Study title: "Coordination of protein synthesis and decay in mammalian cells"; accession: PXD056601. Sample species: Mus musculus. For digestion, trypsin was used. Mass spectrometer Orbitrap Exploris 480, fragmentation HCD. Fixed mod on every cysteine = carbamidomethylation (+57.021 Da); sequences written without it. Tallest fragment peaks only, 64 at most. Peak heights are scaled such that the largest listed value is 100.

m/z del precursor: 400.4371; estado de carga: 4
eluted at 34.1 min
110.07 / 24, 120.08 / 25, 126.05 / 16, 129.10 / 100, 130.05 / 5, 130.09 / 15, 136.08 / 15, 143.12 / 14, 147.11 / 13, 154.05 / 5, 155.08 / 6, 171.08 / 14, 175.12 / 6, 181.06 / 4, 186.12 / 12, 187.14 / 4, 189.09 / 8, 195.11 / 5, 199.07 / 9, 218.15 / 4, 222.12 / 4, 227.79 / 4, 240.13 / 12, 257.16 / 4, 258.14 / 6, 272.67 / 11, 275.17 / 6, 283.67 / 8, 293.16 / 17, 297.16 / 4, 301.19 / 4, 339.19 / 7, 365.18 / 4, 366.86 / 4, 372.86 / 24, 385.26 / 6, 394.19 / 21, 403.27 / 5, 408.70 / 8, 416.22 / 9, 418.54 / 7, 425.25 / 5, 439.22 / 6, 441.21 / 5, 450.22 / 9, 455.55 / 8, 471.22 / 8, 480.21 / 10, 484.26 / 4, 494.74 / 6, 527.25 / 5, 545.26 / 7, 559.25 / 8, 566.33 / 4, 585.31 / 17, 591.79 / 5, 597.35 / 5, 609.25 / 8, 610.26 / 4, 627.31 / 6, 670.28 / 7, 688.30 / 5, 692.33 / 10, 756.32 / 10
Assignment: ESEASREDEYKQK
ID confidence: 99%
Other candidates: n/a
Chemical formula: C65H103N19O28
Theoretical neutral mass: 1597.7220 Da
Mass error: -1.7 ppm
Cleavages seen: 6 of 12
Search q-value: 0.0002
Measured neutral mass: 1597.719 Da
Stretches of unproven order: E1-E3, S5-E9
Ion assignments: 129.10 -> y1-18, 130.09 -> y1-17, 136.08 -> imm. Y, 147.11 -> y1, 189.09 -> a2, 199.07 -> b2-18, 257.16 -> y2-18, 258.14 -> y2-17, 275.17 -> y2, 283.67 -> y4(2+), 339.19 -> y5-18(2+), 385.26 -> y3-18, 403.27 -> y3, 418.54 -> y10(3+), 566.33 -> y4, 591.79 -> y9(2+), 627.31 -> y10(2+)